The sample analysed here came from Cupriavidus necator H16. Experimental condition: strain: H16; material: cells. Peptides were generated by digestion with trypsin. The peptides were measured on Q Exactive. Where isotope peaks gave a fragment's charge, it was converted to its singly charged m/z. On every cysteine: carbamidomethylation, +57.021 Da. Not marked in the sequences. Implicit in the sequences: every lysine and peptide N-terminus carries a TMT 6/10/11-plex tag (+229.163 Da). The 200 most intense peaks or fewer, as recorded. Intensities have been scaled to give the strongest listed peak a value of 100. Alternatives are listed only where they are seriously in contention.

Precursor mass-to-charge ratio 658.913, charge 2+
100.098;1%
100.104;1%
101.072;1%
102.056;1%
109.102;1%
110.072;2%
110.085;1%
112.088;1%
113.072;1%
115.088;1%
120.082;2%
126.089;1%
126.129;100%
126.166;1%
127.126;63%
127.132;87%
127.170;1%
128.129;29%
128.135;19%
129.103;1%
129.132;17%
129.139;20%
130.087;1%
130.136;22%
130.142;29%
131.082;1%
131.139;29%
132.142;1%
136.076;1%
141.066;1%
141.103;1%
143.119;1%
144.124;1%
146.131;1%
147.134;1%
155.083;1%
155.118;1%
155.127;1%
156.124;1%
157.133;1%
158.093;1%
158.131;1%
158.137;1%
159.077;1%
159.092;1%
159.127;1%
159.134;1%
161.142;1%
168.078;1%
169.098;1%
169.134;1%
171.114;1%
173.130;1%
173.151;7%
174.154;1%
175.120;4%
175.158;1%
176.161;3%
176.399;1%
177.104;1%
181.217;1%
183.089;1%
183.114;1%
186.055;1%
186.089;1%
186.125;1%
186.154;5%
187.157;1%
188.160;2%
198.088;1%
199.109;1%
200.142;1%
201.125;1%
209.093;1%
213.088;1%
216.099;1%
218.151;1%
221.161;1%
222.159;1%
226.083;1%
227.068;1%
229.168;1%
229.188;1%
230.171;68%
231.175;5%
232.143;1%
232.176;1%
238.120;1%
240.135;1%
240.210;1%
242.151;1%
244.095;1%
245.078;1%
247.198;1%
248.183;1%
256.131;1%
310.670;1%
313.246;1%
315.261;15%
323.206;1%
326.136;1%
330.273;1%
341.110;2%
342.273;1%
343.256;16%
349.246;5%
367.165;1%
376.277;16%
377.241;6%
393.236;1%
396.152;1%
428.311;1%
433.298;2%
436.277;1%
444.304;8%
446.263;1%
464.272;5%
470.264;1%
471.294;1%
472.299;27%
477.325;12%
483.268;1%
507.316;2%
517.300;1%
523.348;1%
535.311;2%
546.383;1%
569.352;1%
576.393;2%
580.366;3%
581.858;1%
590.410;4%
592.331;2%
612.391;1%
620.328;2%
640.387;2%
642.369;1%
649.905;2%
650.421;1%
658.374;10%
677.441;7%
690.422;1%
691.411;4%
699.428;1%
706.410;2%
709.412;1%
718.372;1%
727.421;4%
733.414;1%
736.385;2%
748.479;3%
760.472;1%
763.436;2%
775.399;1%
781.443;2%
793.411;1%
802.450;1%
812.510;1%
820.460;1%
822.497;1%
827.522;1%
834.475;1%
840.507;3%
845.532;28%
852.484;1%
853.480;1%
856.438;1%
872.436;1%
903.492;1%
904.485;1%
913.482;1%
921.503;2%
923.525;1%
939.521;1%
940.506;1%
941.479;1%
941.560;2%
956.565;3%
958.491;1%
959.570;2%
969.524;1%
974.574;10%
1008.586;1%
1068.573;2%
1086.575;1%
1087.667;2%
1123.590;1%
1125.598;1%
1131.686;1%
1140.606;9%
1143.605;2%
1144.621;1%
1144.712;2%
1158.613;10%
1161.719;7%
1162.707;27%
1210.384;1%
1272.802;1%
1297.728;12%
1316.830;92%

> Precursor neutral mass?
From (m/z − 1.00728) × 2 we get 1315.811 Da.

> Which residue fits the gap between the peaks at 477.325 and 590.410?
Subtraction gives 113.085, which matches the residue mass of leucine or isoleucine (L/I) (113.084).

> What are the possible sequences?
1) IEPASLTK (confident, 99%)

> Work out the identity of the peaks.
tag reporter at 126.129, parent at 1316.830, tag reporter at 127.132, intact tag at 230.171, tag reporter at 127.126, tag reporter at 130.142, tag reporter at 131.139, tag reporter at 128.129, y6 at 845.532, b2 at 472.299, tag reporter at 130.136, tag reporter at 129.139, tag reporter at 128.135, tag reporter at 129.132, b1 at 343.256, y1 at 376.277, a1 at 315.261, y2 at 477.325, y7 at 974.574, a2 at 444.304, y4 at 677.441, intact tag M+1 at 231.175, b5 at 727.421, y3 at 590.410, b6 at 840.507, y7-H2O at 956.565, y5 at 748.479, b4 at 640.387, b7 at 941.560, parent-H2O(2+) at 649.905, tag reporter M+1 at 132.142, b5-H2O at 709.412, a4 at 612.391, int(PAS) at 256.131, a5 at 699.428, b3 at 569.352, y6-H2O at 827.522, a6 at 812.510, b6-H2O at 822.497, imm E at 102.056, int(PAS-H2O) at 238.120, int(PASLT) at 470.264, intact tag M+2 at 232.176